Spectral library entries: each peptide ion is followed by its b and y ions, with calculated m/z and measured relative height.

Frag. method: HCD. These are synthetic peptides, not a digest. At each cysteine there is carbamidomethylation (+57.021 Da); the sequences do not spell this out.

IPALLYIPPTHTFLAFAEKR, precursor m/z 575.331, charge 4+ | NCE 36
175.1190	1899 y1
211.1441	1100 b2
252.1505	300 y4++
282.1812	5298 b3
303.2139	2800 y2
325.6847	900 y5++
361.2032	300 y6++
395.2653	3899 b4
417.7452	200 y7++
432.2565	1000 y3
473.2578	300 y12+++
503.2936	2400 y4
505.6087	1300 y13+++
508.3493	1300 b5
541.8033	200 y9++
610.3328	1100 y10++
650.3621	2300 y5
660.8566	500 y11++
671.4127	1801 b6
709.3830	2200 y12++
721.3992	2200 y6
757.9094	10000 y13++
784.4968	300 b7
814.4514	200 y14++
834.4832	1200 y7
981.5516	1200 y8
1082.5994	1300 y9
1219.6582	400 y10
1320.7059	300 y11
1417.7587	400 y12
1514.8114	200 y13

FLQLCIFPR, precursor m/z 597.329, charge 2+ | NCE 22
175.1190	500 y1
261.1598	4600 b2
272.1717	4399 y2
346.6811	200 y5++
389.2183	6499 b3
419.2401	4900 y3
467.2524	7900 y7++
502.3024	2000 b4
523.7944	2100 y8++
532.3242	2600 y4
662.3331	1200 b5
692.3549	7500 y5
775.4171	1400 b6
805.4389	9502 y6
922.4855	1400 b7
933.4975	10000 y7
1019.5383	200 b8
1046.5815	400 y8

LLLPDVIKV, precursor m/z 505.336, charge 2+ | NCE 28
227.1754	9502 b2
246.1812	1200 y2
335.7103	2000 y6++
340.2595	900 b3
359.2653	500 y3
392.2524	2200 y7++
458.3337	400 y4
573.3607	500 y5
651.4076	400 b6
670.4134	10000 y6
764.4916	100 b7
783.4974	6802 y7
896.5815	1200 y8